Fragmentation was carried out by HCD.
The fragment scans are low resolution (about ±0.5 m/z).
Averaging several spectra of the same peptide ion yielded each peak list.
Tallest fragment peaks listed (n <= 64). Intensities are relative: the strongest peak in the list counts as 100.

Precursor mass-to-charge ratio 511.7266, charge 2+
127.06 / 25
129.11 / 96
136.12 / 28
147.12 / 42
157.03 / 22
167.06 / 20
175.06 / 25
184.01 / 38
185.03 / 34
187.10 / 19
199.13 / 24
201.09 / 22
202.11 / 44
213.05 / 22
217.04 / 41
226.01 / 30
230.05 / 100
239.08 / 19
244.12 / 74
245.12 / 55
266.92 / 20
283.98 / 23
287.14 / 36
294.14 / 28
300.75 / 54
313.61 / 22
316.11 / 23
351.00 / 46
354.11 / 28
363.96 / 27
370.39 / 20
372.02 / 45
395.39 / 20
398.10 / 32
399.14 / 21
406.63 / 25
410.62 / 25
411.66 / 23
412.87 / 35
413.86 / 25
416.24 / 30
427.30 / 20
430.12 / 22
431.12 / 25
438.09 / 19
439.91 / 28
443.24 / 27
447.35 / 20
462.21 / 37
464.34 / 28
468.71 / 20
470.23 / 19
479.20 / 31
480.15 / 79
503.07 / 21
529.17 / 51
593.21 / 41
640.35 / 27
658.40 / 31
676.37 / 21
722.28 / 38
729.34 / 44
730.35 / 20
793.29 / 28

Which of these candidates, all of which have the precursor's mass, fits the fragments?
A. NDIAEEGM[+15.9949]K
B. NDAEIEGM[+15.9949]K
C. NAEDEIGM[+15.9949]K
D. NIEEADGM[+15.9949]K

Which one? B, NDAEIEGM[+15.9949]K. b and y ions with a match: 8 for A, 11 for B, 7 for C and 5 for D.

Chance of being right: 99%
Peak identities: 129.11 (y1-H2O), 147.12 (y1), 202.11 (a2), 213.05 (b2-NH3), 230.05 (b2), 283.98 (b3-NH3), 294.14 (y2), 351.00 (y3), 430.12 (b4), 480.15 (y4), 593.21 (y5), 722.28 (y6), 729.34 (b7), 730.35 (b7 iso1), 793.29 (y7)